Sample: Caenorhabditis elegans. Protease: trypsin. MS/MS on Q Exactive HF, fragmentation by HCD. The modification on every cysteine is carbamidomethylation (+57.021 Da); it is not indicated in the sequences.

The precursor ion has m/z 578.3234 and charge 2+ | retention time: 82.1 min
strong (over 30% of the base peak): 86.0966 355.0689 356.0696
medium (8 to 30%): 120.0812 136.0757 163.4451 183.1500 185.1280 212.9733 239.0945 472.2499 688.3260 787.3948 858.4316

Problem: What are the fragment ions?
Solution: 472.2499 = y_4; 688.3260 = y_6 +SE; 787.3948 = y_7 +V; 858.4316 = y_8 +A; 185.1280 = b_2 +AL; 86.0966 = imm. L/I

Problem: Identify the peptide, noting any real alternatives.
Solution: ALIAVSEPEAR (prob. 99%)

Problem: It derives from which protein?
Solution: Piezo-type mechanosensitive ion channel component 1 (pezo-1, A0A061ACU2), residues 1472 to 1482.

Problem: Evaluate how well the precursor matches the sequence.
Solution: Calc. m/z 578.3220, error +2.3 ppm.